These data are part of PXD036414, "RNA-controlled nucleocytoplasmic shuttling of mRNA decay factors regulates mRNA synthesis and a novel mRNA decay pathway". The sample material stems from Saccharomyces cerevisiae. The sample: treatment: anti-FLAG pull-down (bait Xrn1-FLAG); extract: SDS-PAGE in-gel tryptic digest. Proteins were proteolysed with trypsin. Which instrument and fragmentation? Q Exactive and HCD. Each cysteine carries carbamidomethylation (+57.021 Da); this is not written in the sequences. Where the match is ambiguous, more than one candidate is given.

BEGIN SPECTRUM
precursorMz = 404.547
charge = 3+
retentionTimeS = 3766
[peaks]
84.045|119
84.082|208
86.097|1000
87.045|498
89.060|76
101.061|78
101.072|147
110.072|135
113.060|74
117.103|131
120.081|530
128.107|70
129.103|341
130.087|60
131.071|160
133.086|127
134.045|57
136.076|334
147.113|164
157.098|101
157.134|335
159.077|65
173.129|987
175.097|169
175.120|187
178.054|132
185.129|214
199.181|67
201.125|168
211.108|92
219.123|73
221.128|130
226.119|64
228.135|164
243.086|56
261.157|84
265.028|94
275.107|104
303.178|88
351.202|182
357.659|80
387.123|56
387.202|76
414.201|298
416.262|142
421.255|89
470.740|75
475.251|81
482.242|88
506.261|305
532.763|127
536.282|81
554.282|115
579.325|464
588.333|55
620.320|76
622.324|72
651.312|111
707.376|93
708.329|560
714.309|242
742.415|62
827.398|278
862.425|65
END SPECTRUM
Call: TVAILCNHQR (good, 90%)
Monoisotopic mass: 1210.6241 Da | From protein: DNA topoisomerase 1 (TOP1, P04786) | Position in protein: 551-560 | Taxon: Saccharomyces cerevisiae | Neutral mass: 1210.619 Da | Order taken from the database: T1-V2, N7-H8
Peak assignments: immonium L/I (86.097); a2 (173.129); y8(2+) (506.261); y6(2+) (414.201); y6 (827.398); y5 (714.309); y1 (175.120); b2 (201.125); immonium Q (101.072); immonium H (110.072); immonium Q-NH3 (84.045); y4 (554.282); y2 (303.178); y5(2+) (357.659); y7(2+) (470.740)